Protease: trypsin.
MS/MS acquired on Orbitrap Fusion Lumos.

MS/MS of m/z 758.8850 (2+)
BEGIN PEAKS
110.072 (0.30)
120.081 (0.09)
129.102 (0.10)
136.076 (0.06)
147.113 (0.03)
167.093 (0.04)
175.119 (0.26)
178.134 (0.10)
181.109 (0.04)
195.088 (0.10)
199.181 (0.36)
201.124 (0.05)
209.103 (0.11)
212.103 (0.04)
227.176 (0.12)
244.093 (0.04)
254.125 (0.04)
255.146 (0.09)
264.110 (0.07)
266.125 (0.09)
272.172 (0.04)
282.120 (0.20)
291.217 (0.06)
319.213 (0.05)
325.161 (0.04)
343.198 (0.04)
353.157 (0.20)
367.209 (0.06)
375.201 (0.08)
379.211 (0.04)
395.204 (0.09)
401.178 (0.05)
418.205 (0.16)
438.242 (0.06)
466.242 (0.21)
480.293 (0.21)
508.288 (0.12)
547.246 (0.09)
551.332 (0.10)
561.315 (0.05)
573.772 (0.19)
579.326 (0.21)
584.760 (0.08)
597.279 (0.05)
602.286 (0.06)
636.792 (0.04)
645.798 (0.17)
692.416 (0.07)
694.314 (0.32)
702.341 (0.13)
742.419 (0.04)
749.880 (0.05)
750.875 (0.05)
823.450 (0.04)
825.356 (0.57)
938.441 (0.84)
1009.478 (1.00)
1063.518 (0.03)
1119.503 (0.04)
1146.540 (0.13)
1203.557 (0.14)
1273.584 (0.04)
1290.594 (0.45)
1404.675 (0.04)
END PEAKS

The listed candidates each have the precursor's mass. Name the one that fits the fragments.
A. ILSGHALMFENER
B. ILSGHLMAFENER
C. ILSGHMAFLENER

(A)

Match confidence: 0.99
Peak identities: 110.072 [imm(H)] | 120.081 [imm(F)] | 167.093 [internal GH-CO] | 175.119 [y(1)] | 181.109 [internal HA-CO] | 195.088 [internal GH] | 199.181 [a(2)] | 201.124 [internal LS] | 209.103 [internal HA] | 227.176 [b(2)] | 244.093 [internal EN] | 264.110 [internal SGH-H2O] | 266.125 [internal GHA] | 282.120 [internal SGH] | 353.157 [internal SGHA] | 379.211 [internal GHAL] | 395.204 [internal LSGH] | 401.178 [y(3)-NH3] | 418.205 [y(3)] | 480.293 [a(5)] | 508.288 [b(5)] | 547.246 [y(4)] | 551.332 [a(6)] | 561.315 [b(6)-H2O] | 573.772 [y(9)++] | 579.326 [b(6)] | 602.286 [y(10)++] | 636.792 [y(11)-H2O++] | 645.798 [y(11)++] | 692.416 [b(7)] | 694.314 [y(5)] | 702.341 [y(12)++] | 749.880 [parent-H2O++] | 823.450 [b(8)] | 825.356 [y(6)] | 938.441 [y(7)] | 1009.478 [y(8)] | 1146.540 [y(9)] | 1203.557 [y(10)] | 1290.594 [y(11)]